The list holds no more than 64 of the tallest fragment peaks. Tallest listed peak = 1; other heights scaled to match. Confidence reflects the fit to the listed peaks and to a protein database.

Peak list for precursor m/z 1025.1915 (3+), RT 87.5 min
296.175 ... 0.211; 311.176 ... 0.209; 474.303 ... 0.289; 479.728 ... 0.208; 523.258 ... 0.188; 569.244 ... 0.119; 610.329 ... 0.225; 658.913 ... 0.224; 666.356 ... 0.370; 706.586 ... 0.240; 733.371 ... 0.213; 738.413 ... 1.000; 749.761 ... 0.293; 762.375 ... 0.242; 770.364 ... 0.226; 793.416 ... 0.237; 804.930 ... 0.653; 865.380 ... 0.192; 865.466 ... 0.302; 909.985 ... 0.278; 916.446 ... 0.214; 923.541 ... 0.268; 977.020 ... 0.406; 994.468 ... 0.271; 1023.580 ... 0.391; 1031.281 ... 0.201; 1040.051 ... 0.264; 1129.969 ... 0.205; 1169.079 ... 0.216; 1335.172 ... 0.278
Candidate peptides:
1. LMEPVYYVEIQTPIDC(cam)VTAIYTVLSR, uncertain, 60%
Peak annotations: {"y4": 474.303, "PVYY internal": 523.258, "y6": 738.413, "y9": 1023.580, "y18++": 1040.051}

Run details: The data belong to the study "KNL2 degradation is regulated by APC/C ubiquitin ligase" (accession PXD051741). In terms of species, the sample is from Arabidopsis thaliana. Sample conditions: extract: IgG bead affinity purification, in-gel tryptic digest. Enzyme used for proteolysis: trypsin. Instrument for these spectra: maXis.